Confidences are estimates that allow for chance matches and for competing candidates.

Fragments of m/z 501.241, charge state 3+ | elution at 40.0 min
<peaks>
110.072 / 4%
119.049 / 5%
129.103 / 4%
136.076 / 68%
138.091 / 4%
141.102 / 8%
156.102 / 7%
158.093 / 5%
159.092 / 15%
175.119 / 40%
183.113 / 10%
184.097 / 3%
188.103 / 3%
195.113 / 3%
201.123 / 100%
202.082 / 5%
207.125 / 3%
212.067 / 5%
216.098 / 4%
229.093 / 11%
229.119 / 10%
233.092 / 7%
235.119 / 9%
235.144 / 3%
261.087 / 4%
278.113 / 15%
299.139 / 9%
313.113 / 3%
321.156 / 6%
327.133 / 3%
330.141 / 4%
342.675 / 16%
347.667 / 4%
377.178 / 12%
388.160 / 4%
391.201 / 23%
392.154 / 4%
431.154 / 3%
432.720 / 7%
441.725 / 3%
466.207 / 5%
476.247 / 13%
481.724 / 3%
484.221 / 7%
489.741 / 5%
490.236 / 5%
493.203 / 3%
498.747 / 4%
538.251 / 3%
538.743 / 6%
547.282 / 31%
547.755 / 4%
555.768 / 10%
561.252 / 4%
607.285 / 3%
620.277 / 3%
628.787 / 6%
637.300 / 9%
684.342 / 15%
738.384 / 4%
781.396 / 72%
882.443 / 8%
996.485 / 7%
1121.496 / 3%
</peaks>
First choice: DLYNNTPHAVSDR 90%
Modified residues: none
Formula: C63H96N20O23
Theoretical neutral mass: 1500.6957 Da
Share of listed intensity explained: 77%
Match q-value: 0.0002
Neutral mass: 1500.701 Da
Order taken from the database: D1-L2, S11-D12
Fragment ions: 175.119 -> y1; 377.178 -> y3; 476.247 -> y4; 547.282 -> y5; 684.342 -> y6; 342.675 -> y6++; 781.396 -> y7; 391.201 -> y7++; 882.443 -> y8; 441.725 -> y8++; 996.485 -> y9; 498.747 -> y9++; 555.768 -> y10++; 637.300 -> y11++; 229.119 -> b2; 158.093 -> y1-NH3; 432.720 -> y8-H2O++; 489.741 -> y9-H2O++; 490.236 -> y9-NH3++; 628.787 -> y11-NH3++; 201.123 -> a2; 188.103 -> internal NT-CO; 207.125 -> internal PH-CO; 216.098 -> internal NT; 229.093 -> internal NN; 235.119 -> internal PH; 278.113 -> internal YN; 330.141 -> internal NNT; 392.154 -> internal YNN; 493.203 -> internal YNNT; 607.285 -> internal PHAVSD; 110.072 -> Imm-H; 136.076 -> Imm-Y

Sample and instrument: Species of origin: Segatella baroniae B14. Experimental condition: strain: B14; material: cells; medium: M2-B. The digest was prepared with trypsin. The mass spectrometer used was Q Exactive HF, with HCD as the fragmentation method.